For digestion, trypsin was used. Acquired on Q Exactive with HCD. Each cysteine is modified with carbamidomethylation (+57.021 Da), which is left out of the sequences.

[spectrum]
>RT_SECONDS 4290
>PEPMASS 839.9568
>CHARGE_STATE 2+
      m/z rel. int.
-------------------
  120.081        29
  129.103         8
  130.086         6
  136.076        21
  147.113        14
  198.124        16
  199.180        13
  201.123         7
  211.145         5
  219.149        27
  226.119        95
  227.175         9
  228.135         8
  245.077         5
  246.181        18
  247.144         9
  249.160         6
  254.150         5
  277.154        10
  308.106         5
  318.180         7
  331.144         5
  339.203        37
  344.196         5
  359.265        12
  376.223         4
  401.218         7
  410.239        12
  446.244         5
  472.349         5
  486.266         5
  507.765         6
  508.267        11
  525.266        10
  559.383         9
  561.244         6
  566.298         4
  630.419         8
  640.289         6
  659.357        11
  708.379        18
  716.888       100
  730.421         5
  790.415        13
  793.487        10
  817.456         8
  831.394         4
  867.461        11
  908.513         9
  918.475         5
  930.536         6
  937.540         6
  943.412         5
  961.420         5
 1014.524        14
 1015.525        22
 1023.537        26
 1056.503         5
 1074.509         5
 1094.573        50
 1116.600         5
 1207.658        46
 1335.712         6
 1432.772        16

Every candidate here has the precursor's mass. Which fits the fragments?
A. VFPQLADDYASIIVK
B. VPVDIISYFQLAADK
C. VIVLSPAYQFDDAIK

VFPQLADDYASIIVK, candidate A.

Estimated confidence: confident
Ions assigned: 120.08 = immonium F, 129.10 = y1-H2O, 130.09 = y1-NH3, 136.08 = immonium Y, 147.11 = y1, 198.12 = internal PQ-CO, 199.18 = internal II-CO, 201.12 = internal SI, 219.15 = a2, 226.12 = internal PQ, 227.18 = internal II, 246.18 = y2, 247.14 = b2, 339.20 = internal PQL, 344.20 = b3, 359.27 = y3, 410.24 = internal PQLA, 446.24 = y8-NH3^2, 472.35 = y4, 525.27 = internal PQLAD, 559.38 = y5, 630.42 = y6, 659.36 = y12-H2O^2, 708.38 = y13-NH3^2, 716.89 = y13^2, 790.42 = y14^2, 793.49 = y7, 908.51 = y8, 1023.54 = y9, 1094.57 = y10, 1207.66 = y11, 1335.71 = y12, 1432.77 = y13